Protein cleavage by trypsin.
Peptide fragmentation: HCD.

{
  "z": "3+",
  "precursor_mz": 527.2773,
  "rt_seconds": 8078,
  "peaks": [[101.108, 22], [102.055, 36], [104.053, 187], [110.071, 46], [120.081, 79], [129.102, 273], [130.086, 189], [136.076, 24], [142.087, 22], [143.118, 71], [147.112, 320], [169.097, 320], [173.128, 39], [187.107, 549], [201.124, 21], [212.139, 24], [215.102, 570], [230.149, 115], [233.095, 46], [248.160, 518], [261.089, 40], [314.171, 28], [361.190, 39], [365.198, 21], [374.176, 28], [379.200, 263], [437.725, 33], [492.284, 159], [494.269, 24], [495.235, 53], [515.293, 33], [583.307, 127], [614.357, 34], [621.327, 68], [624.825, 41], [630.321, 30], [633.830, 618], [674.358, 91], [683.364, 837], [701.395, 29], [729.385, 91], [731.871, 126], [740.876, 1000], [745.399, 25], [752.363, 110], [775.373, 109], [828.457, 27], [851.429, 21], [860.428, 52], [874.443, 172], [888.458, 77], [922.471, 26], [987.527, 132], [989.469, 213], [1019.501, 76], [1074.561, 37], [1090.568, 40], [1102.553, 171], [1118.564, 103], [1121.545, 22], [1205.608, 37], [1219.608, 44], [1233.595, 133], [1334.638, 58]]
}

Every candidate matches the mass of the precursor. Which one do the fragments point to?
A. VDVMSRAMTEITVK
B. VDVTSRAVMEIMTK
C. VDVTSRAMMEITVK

It's B: VDVTSRAVMEIMTK. Per candidate, the matched b and y ions number 8 for A, 17 for B and 14 for C.

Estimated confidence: 99%
Ion assignments: 740.876: y13^2 | 683.364: y12^2 | 633.830: y11^2 | 215.102: b2 | 187.107: a2 | 248.160: y2 | 147.112: y1 | 129.102: y1-H2O | 379.200: y3 | 130.086: y1-NH3 | 104.053: imm M | 492.284: y4 | 583.307: y10^2 | 731.871: y13-H2O^2 | 230.149: y2-H2O | 752.363: y6 | 674.358: y12-H2O^2 | 729.385: b7 | 621.327: y5 | 233.095: int(MT) | 624.825: y11-H2O^2 | 261.089: int(ME) | 173.128: int(VT-CO) | 361.190: y3-H2O | 102.055: imm E | 701.395: a7 | 314.171: b3 | 374.176: int(MEI) | 828.457: b8 | 922.471: y8 | 101.108: imm K | 851.429: y7 | 365.198: b7^2 | 201.124: int(VT)